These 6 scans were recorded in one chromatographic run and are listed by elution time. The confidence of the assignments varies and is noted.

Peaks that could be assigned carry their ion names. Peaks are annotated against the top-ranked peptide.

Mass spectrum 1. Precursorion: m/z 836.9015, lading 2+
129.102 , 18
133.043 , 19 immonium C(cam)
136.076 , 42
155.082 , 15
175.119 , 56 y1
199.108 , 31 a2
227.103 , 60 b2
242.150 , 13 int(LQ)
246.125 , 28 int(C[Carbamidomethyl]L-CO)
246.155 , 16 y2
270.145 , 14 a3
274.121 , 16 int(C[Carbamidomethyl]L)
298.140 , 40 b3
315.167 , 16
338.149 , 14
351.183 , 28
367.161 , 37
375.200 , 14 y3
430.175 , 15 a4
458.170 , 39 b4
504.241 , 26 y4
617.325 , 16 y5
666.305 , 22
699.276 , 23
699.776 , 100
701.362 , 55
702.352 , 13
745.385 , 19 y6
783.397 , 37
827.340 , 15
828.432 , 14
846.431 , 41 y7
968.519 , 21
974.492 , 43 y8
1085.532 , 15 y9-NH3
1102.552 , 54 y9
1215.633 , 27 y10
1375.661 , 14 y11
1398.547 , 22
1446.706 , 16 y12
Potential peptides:
1) [Delta:H(2)C(2)]-EAAC[Carbamidomethyl]LQQTQIEEAR: fairly confident, 90%
Theoretical neutral mass: 1671.7886 Da | Precursor mass error: -0.1 ppm | Protein match: Agrin (AGRN, O00468)

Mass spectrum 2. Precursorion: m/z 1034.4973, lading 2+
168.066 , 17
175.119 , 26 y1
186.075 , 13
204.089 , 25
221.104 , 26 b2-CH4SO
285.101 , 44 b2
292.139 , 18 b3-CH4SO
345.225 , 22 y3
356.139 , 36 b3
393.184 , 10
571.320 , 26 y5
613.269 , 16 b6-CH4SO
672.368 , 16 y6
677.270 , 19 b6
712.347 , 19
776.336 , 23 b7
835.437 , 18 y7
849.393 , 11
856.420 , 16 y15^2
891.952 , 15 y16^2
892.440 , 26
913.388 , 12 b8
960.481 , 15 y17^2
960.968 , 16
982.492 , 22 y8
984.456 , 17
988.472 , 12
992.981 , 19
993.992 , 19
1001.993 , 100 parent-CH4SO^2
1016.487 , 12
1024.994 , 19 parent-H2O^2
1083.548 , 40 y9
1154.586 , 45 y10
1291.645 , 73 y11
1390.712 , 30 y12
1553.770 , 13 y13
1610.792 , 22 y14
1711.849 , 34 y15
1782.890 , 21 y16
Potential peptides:
1) M[Oxidation]HATGYVHATFYTPEGLR isolated at M+1: confident, 99%
Theoretical neutral mass: 2065.9680 Da | Protein match: Diamine oxidase [copper-containing] (AOC1, P19801)

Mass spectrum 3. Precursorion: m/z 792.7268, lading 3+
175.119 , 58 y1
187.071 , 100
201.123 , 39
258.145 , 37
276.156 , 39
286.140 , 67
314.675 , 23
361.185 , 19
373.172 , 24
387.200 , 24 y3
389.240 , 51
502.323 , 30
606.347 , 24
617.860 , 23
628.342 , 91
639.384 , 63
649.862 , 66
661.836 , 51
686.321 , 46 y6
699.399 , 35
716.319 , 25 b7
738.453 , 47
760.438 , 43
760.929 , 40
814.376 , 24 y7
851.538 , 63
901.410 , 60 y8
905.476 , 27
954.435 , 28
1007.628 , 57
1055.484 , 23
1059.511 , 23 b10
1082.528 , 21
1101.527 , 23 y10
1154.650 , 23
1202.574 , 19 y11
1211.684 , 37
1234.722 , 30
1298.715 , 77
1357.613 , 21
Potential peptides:
1) AKDDGTQPFVLTSLSQGQNPDR isolated at M+2: fairly confident, 90%
Theoretical neutral mass: 2373.1561 Da | Protein match: Low-density lipoprotein receptor-related protein 5 (LRP5, O75197)

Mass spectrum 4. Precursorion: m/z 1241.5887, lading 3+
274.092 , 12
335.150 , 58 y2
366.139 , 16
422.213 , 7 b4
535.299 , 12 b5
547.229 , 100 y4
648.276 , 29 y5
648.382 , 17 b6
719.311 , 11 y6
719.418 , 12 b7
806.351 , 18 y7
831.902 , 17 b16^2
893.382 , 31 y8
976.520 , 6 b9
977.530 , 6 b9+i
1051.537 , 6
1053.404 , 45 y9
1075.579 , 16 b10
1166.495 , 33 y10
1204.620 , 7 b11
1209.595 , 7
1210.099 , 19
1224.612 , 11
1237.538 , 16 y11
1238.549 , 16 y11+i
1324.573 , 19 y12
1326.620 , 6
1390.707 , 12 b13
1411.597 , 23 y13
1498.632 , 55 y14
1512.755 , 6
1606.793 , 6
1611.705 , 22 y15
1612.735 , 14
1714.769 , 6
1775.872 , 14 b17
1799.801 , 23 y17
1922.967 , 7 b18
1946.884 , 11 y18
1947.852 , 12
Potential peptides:
1) GQHVLLAEQVEDATNGLFSTLSSSAIC[Carbamidomethyl]SSATPDC[Carbamidomethyl]R isolated at M+1: fairly confident, 90%
2) GQHVLLAEQVEDATN[Deamidated]GLFSTLSSSAIC[Carbamidomethyl]SSATPDC[Carbamidomethyl]R: doubtful, 5%
Theoretical neutral mass: 3720.7360 Da | Protein match: von Willebrand factor A domain-containing protein 2 (VWA2, Q5GFL6)

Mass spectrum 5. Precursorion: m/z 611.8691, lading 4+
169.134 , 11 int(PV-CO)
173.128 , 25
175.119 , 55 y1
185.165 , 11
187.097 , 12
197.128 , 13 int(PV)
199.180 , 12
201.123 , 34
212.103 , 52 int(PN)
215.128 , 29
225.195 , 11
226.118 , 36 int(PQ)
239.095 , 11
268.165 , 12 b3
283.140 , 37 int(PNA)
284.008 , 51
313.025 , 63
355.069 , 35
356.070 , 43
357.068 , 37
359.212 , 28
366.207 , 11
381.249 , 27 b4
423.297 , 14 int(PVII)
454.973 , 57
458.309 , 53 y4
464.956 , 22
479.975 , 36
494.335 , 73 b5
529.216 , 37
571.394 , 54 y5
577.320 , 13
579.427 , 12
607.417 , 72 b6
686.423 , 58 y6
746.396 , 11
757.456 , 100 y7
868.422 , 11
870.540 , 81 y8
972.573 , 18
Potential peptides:
1) APVIIIPQSSVSPNAVIADLGLIR isolated at M+1: fairly confident, 85%
Theoretical neutral mass: 2442.4210 Da | Protein match: Intermembrane lipid transfer protein VPS13C (VPS13C, Q709C8)

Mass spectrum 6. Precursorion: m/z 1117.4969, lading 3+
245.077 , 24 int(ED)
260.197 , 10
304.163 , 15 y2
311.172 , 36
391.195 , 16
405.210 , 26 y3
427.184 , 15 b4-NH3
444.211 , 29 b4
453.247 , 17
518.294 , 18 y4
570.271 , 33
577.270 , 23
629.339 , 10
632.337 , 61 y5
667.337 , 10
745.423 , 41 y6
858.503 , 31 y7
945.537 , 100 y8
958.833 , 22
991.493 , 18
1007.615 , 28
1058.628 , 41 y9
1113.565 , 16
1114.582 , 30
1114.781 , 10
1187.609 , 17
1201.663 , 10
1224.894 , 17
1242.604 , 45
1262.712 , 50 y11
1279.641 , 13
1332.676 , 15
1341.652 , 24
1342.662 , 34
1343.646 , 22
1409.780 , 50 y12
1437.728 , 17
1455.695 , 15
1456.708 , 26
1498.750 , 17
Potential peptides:
1) QTDVSEDSNDDM[Oxidation]DEDEVFGFISLLNLTER isolated at M+1: leaning, 80%
2) QTDVSEDSN[Deamidated]DDM[Oxidation]DEDEVFGFISLLNLTER: doubtful, 10%
Protein match: BRCA2 and CDKN1A-interacting protein (BCCIP, Q9P287)

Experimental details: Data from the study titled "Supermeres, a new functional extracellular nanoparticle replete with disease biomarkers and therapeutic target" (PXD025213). Sample: Homo sapiens. Ultracentrifugation and iodixanol gradient isolation, RIPA lysis, SDS-PAGE gel run-in, in-gel trypsin digestion, C18 nanoLC 180 min gradient, Q Exactive Plus data-dependent MS/MS. Digested with trypsin. Recorded with HCD fragmentation (instrument: Q Exactive Plus).